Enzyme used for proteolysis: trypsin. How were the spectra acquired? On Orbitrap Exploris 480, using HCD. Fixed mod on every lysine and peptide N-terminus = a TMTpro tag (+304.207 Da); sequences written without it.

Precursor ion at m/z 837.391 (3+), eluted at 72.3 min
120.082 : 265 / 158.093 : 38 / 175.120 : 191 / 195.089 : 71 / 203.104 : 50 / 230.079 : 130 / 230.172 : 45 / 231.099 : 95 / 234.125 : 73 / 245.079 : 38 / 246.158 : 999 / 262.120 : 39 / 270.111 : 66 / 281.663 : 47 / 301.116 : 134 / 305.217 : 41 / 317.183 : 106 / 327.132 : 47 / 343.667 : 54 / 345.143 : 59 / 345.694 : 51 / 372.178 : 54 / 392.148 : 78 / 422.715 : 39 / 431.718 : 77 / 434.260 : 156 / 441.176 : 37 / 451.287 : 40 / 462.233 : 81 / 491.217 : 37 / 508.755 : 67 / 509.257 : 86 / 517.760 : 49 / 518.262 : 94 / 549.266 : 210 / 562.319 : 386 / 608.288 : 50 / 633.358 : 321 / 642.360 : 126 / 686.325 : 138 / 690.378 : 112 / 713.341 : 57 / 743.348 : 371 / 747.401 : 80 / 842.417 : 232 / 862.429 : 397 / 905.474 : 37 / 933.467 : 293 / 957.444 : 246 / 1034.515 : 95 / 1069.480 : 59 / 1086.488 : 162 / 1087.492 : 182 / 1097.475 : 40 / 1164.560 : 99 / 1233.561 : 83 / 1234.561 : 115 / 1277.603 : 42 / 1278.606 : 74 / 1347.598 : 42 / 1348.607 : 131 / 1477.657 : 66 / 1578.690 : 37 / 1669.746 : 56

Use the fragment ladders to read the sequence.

The precursor has m/z 837.391 and charge 3+, which gives a neutral mass of 2509.151 Da.

y ladder as read from the C-terminus, with water plus a proton (19.018) as the base:
y1 175.120: +156.102 = R
y2 246.158: +71.038 = A
y4 462.233: +216.075 = perhaps C + L/I, or D + T, or E + S (order unknown)
y5 549.266: +87.033 = S
y6 686.325: +137.059 = H
y7 743.348: +57.023 = G
y8 842.417: +99.069 = V
y9 957.444: +115.027 = D
y10 1086.488: +129.044 = E
y11 1233.561: +147.073 = F
y12 1347.598: +114.037 = N
What remains between the final y ion and the whole peptide (MH+)? 1162.56 = an open gap

Here is the b series, read from the N-terminus and starting from a proton (1.007):
b1 434.260: +433.253 = E with the terminal +304.21
b2 562.319: +128.059 = Q
b3 633.358: +71.039 = A
b4 690.378: +57.020 = G
b5 747.401: +57.023 = G
b6 862.429: +115.028 = D
b7 933.467: +71.038 = A
b8 1034.515: +101.048 = T
b10 1277.603: +243.088 = perhaps D + Q, or E + N, or G + W (order unknown)

The complement of y 1347.598 lies 129.05 from b 1034.515: E

The steps fix EQAGGDATENFEDVGHS<216.075>AR, where a mass stands for residues that they leave open.

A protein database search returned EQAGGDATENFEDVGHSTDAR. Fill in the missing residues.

TD weighs 216.075, for the gap of 216.075.
Its calculated mass is 2509.128 Da, and the precursor gives 2509.151.

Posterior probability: 99%
Peak labels:
120.082,immonium F
158.093,y1-NH3+
175.120,y1+
195.089,int. GH
203.104,int. TE-CO
230.079,int. GGD
231.099,int. TE
234.125,int. NF-CO
245.079,int. ED
246.158,y2+
262.120,int. NF
301.116,int. AGGD
305.217,tag ion
327.132,int. TEN-H2O
343.667,y6++
345.143,int. TEN
372.178,y7++
392.148,int. FED
434.260,b1+
441.176,int. HSTD
462.233,y4+
491.217,int. FEDV
549.266,y5+
562.319,b2+
633.358,b3+
686.325,y6+
690.378,b4+
743.348,y7+
747.401,b5+
842.417,y8+
862.429,b6+
905.474,a7+
933.467,b7+
957.444,y9+
1034.515,b8+
1086.488,y10+
1087.492,y10+ isotope
1233.561,y11+
1234.561,y11+ isotope
1277.603,b10+
1347.598,y12+